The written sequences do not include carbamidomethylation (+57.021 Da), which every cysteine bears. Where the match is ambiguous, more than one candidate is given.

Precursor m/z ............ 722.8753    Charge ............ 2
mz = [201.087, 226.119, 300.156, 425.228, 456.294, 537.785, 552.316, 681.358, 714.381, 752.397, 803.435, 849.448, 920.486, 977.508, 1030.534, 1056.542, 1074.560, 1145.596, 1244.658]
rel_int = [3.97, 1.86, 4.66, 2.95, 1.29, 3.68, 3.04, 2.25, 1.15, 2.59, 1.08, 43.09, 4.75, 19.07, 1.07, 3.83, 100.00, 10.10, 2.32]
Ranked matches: {"AEVAPGAPAETIYR": 0.99}
PTMs: none | Monoisotopic mass: 1443.7358 Da | Mass error: +0.2 ppm | Bonds covered: 9 of 13 | Source protein: AP2 domain transcription factor AP2X-1 (TGRH88_047220, A0A7J6K2S2) | Residues: 856-869 | Precursor neutral mass: 1443.736 Da
Explained peaks: 201.09 = b2, 226.12 = int. APG, 300.16 = b3, 425.23 = y7++, 537.79 = y10++, 552.32 = y4, 681.36 = y5, 752.40 = y6, 849.45 = y7, 920.49 = y8, 977.51 = y9, 1056.54 = y10-H2O, 1074.56 = y10, 1145.60 = y11, 1244.66 = y12

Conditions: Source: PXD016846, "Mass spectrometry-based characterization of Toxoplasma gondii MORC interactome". The study covers Toxoplasma gondii RH and Toxoplasma gondii PRU. Digested with trypsin.